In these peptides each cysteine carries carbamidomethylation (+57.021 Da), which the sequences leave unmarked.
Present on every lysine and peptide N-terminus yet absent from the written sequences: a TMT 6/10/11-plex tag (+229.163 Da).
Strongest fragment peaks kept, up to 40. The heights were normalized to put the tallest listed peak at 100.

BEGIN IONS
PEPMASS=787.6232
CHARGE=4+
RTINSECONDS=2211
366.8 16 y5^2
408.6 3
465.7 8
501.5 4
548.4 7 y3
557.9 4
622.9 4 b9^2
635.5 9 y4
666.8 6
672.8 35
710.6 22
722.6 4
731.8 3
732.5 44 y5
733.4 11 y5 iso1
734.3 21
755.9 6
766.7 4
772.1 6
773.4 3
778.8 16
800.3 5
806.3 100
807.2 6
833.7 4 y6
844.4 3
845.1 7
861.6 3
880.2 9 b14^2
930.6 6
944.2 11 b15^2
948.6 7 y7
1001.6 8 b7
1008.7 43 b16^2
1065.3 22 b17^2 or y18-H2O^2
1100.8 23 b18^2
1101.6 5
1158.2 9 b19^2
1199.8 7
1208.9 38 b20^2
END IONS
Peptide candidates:
1. EEGGENRDQAQEDAQEIADTPSGDK - 0.99
Theoretical neutral mass: 3146.4642 Da | Explained intensity: 48% | Measured neutral mass: 3146.464 Da | Residues whose order the peaks leave open: E1-R7, D8-Q9, A10-A14, I17-A18, G23-K25

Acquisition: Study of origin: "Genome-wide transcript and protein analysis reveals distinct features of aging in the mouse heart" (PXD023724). Derived from Mus musculus. The sample: strain: Diversity Outbred; material: heart; mixed in run: 10 mice of ages 6, 12 and 18 months, both sexes. Digestion enzyme: trypsin. For these measurements the instrument was Orbitrap Fusion and fragmentation was done by CID. Fragments were measured at unit resolution, so match them within 0.5 m/z.